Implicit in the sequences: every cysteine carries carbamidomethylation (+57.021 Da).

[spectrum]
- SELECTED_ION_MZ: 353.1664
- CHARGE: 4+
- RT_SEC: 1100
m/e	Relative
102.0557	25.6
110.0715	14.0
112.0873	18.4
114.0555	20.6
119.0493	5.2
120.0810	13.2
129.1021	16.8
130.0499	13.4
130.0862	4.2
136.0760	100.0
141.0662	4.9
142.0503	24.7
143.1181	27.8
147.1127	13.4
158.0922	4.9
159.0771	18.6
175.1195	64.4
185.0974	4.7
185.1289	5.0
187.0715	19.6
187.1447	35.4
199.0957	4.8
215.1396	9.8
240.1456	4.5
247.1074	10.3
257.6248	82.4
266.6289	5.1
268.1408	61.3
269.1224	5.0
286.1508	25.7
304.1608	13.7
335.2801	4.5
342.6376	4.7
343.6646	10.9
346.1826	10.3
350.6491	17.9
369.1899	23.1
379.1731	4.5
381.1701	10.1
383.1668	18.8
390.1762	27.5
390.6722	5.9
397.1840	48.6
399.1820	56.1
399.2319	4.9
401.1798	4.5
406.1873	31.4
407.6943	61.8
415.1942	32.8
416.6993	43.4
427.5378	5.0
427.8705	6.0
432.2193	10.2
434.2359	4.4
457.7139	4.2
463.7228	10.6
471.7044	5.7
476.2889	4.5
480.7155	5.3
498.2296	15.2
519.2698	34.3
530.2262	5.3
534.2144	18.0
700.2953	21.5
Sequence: EREYERDQER
Conf.: confident, 99%
Modified residues: none
Elemental formula: C56H88N20O23
Calculated monoisotopic mass: 1408.6331 Da
Mass error: +2.4 ppm
Explained intensity: 47%
Bonds covered: 7 of 9
Protein: Regulator of nonsense transcripts 3B (UPF3B, Q9BZI7)
Residues: 349-358
Taxon: Homo sapiens
Measured neutral mass: 1408.636 Da
Order taken from the database: E5-D7
Identified fragments:
  102.0557 a1
  112.0873 imm. R-NH3
  136.0760 imm. Y
  158.0922 y1-NH3
  175.1195 y1
  199.0957 b3-H2O++
  268.1408 b2-H2O
  269.1224 b2-NH3
  286.1508 b2
  304.1608 y2
  343.6646 y5-NH3++
  383.1668 int. ERD-H2O
  397.1840 b3-H2O
  401.1798 int. ERD
  407.6943 y6-H2O++
  415.1942 b3
  416.6993 y6++
  427.5378 y9+++
  427.8705 y9+++ iso1
  432.2193 y3
  480.7155 b7-H2O++
  498.2296 y7++
  530.2262 y4-NH3

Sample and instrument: Taxon: Homo sapiens. The sample: material: colorectal tissue, microdissected cells (FFPE); clinical group: normal mucosa. The protease used was trypsin. Fragmentation type: HCD.